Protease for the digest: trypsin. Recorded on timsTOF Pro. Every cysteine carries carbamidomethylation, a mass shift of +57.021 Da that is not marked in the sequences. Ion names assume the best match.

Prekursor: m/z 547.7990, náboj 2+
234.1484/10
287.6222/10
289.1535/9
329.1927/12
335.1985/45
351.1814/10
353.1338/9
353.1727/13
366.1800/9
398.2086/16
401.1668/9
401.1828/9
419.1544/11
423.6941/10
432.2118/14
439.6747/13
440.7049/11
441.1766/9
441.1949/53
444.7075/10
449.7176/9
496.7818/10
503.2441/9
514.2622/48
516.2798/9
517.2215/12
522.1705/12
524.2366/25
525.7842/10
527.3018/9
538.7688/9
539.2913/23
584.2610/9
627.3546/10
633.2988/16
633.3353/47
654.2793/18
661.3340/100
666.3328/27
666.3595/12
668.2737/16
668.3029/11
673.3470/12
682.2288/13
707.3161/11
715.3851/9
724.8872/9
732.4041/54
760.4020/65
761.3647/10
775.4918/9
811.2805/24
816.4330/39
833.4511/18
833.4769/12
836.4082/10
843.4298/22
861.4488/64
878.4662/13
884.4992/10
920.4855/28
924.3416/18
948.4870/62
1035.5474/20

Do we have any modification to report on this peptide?
No reportable modification.

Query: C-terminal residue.
Lysine, written K.

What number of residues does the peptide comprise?
It contains 9 residues.

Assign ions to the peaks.
234.1484 y2+; 335.1985 y3+; 401.1828 b3+; 514.2622 b4+; 539.2913 precursor-NH3++; 633.3353 a5+; 661.3340 b5+; 732.4041 a6+; 760.4020 b6+; 843.4298 b7-H2O+; 861.4488 b7+; 920.4855 y8-H2O+; 948.4870 b8+

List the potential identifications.
REDLFVTSK, 0.98

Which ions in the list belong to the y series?
y2 and y3.